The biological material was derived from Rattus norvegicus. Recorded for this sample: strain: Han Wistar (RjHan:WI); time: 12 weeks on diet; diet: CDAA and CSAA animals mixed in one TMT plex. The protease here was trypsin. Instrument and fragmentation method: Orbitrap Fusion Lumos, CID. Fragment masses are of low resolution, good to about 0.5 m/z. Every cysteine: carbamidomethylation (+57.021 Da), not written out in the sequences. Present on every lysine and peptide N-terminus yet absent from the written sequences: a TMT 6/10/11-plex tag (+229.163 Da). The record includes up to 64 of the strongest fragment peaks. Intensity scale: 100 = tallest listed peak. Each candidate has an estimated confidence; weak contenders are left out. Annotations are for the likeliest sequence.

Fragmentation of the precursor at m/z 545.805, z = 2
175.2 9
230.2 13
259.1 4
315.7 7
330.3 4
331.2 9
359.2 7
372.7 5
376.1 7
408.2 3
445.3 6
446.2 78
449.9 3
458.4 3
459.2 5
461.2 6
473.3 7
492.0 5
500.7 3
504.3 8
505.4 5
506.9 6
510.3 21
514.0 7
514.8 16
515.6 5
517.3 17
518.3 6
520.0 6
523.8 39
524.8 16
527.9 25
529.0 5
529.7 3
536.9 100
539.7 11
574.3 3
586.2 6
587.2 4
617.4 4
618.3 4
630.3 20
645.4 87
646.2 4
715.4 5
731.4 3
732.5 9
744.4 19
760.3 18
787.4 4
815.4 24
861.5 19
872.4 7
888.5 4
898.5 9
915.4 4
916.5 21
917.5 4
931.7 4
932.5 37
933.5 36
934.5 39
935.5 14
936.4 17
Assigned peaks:
175.2  y1 +R
446.2  y4 +VAT
517.3  y5 +A
445.3  b2 +QS
574.3  b3 +E
645.4  b4 +A
744.4  b5 +V
815.4  b6 +A
916.5  b7 +T
715.4  y7-H2O
898.5  b7-H2O
617.4  a4
787.4  a6
888.5  a7
536.9  parent-H2O^2
518.3  y5+i
917.5  b7+i
Shortlist: {"QSEAVATR": 0.95}
Explained intensity: 44% | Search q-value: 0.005 | Source protein: N-terminal amino-acid N(alpha)-acetyltransferase NatA (Naa10, A0A8I6GC73) | Position in protein: 187-194 | Taxon: Rattus norvegicus | Precursor neutral mass: 1089.595 Da | Order not shown by the fragments: Q1-S2